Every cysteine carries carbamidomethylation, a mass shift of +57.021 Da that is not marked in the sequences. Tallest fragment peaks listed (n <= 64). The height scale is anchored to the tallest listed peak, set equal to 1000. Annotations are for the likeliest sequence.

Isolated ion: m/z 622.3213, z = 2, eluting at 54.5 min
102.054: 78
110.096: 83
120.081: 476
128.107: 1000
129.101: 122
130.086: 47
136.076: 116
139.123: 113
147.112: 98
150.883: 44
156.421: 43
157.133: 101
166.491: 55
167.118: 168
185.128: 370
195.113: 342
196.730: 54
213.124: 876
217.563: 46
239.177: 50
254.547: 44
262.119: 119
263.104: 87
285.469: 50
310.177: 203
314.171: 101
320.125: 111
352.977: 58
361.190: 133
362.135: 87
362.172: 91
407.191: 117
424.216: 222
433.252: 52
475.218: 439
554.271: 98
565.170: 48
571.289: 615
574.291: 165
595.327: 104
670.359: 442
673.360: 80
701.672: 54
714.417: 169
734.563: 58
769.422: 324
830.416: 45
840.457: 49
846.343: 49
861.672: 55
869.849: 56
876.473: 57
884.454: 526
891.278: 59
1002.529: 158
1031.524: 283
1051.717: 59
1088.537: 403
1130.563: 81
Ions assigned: 147.112: y1 +K | 310.177: y2 +Y | 424.216: y3 +N | 571.289: y4 +F | 670.359: y5 +V | 769.422: y6 +V | 884.454: y7 +D | 1031.524: y8 +F | 1088.537: y9 +G | 213.124: b2 +[Acetyl]-LG | 475.218: b4 +FD | 574.291: b5 +V | 673.360: b6 +V | 129.101: y1-H2O | 130.086: y1-NH3 | 407.191: y3-NH3 | 554.271: y4-NH3 | 195.113: b2-H2O | 128.107: a1 | 185.128: a2 | 262.119: int. FN | 263.104: int. FD | 314.171: int. DVV | 320.125: int. GFD | 361.190: int. VFN | 362.172: int. FDV | 120.081: imm F | 136.076: imm Y
Sequence: [Acetyl]-LGFDVVFNYK
Posterior probability: 99%
Runners-up: none found
Mods: acetylation on the N-terminus | Calculated mass: 1242.6285 Da | Source protein: Prostaglandin reductase 1 (PTGR1, Q14914) | Location: 185-194 | Taxon: Homo sapiens | Stretches of unproven order: none

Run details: The sample originates from Homo sapiens. For digestion, trypsin was used. Note that fragmentation was by HCD.